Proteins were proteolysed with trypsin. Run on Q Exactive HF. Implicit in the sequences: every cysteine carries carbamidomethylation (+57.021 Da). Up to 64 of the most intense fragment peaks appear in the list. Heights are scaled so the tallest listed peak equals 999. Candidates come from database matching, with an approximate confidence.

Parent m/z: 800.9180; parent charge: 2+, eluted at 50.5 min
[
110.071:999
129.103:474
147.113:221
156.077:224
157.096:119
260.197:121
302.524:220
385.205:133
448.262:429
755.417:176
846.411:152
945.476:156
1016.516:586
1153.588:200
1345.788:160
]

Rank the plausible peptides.
GVDGFRVDVAHGMIK [0.99]

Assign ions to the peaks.
147.11 -> y1, 260.20 -> y2, 448.26 -> y4, 755.42 -> y7, 157.10 -> b2, 846.41 -> b8, 945.48 -> b9, 1016.52 -> b10, 1153.59 -> b11, 129.10 -> a2, 110.07 -> H immonium

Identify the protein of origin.
Glycoside hydrolase family 13 protein (F6W70_11525, A0AAD3ZY46, Microbacterium maritypicum), residues 209 to 223; number of other genes with the same peptide: 2.

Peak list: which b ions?
b2, b8, b9, b10 and b11.

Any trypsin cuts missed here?
n = 1; after R6.